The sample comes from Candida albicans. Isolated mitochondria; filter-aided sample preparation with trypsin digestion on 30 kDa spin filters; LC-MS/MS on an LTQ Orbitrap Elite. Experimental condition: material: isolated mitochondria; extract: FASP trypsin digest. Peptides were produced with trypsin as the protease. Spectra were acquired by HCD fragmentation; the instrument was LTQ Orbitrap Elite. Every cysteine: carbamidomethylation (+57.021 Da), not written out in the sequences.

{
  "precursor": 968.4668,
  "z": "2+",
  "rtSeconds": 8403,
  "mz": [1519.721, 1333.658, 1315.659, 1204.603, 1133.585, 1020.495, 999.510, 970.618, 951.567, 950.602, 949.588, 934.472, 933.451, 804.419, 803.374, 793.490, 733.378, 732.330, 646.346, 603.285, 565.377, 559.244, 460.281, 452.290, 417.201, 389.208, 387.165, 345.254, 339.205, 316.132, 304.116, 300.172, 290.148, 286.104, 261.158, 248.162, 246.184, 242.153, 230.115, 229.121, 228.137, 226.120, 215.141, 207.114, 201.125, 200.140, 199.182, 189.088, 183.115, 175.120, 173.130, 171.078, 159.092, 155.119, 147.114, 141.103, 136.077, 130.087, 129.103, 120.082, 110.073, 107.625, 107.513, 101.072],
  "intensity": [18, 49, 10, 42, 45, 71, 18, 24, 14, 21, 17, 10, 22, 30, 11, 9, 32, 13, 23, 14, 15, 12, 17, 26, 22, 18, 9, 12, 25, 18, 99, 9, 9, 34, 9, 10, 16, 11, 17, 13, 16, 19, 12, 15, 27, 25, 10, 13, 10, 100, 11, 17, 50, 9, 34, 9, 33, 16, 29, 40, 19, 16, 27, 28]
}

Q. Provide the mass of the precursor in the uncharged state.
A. Evaluating 2 × (m/z − 1.00728) gives 1934.919 Da.

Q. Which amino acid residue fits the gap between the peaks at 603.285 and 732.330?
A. The spacing of 129.045 matches glutamate (E), whose residue mass is 129.043.

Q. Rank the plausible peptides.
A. TSDLWEALSEASGEDVVK (0.99)

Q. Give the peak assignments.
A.
- y1-H2O+, 129.103
- y1-NH3+, 130.087
- y1+, 147.114
- W immonium, 159.092
- b2-H2O+, 171.078
- int LS-CO, 173.130
- int LS-H2O, 183.115
- b2+, 189.088
- int LS, 201.125
- int DL, 229.121
- y2+, 246.184
- b3-H2O+, 286.104
- int LW, 300.172
- b3+, 304.116
- int WE, 316.132
- y3+, 345.254
- a4+, 389.208
- b4+, 417.201
- y4+, 460.281
- b5+, 603.285
- y6+, 646.346
- b6+, 732.330
- y7+, 733.378
- b7+, 803.374
- y8+, 804.419
- y9+, 933.451
- y10+, 1020.495
- y11+, 1133.585
- y12+, 1204.603
- y13-H2O+, 1315.659
- y13+, 1333.658
- y14+, 1519.721

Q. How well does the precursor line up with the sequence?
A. Calculated m/z 968.4627 implies an error of +4.2 ppm.

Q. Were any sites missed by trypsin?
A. None were missed.

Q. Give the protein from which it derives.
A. Aminopeptidase 2 (APE2, Q59KZ1), residues 486 to 503.